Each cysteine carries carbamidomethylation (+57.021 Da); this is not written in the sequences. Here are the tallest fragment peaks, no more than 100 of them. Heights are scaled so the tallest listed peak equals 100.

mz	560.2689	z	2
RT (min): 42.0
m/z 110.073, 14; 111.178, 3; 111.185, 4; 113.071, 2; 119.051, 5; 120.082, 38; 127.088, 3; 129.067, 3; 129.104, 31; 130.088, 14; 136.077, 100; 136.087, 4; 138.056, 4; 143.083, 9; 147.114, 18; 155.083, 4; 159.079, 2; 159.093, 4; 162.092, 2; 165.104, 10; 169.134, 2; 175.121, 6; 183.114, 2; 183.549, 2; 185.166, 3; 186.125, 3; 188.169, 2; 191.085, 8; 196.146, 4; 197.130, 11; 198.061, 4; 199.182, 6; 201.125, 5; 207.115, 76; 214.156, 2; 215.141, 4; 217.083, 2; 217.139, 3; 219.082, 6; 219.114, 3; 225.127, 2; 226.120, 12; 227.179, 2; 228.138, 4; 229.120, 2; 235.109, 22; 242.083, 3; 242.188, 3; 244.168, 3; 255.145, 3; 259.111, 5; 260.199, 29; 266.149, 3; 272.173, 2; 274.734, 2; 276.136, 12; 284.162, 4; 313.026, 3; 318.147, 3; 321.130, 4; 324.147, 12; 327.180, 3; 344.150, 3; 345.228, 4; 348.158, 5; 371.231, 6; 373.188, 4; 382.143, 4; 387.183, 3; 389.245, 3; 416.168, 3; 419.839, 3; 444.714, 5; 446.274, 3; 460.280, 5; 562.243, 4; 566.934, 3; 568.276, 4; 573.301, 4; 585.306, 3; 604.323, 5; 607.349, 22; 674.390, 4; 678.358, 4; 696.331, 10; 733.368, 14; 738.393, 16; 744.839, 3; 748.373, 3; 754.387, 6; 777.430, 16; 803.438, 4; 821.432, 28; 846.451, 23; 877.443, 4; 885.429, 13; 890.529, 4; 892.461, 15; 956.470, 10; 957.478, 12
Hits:
1. YAM(ox)MFAELK 0.85
2. YAMM(ox)FAELK 0.10
Modified residues: oxidation on M3
Formula: C51H78N10O14S2
Monoisotopic mass: 1118.5140 Da
Error: +8.2 ppm
Share of listed intensity explained: 56%
Bond coverage: 8 of 8
Fragment annotation, assuming the first: 147.114: y1, 260.199: y2, 389.245: y3, 460.280: y4, 607.349: y5, 738.393: y6, 885.429: y7, 956.470: y8, 235.109: b2, 382.143: b3, 129.104: y1-H2O, 130.088: y1-NH3, 242.188: y2-H2O, 371.231: y3-H2O, 821.432: y7-CH4SO, 892.461: y8-CH4SO, 318.147: b3-CH4SO, 207.115: a2, 191.085: int. AM(ox)-CO, 219.082: int. AM(ox), 219.114: int. FA, 348.158: int. FAE, 120.082: F immonium, 136.077: Y immonium

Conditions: The origin of the sample is Homo sapiens. Digestion protease: trypsin. Peptide fragmentation: HCD.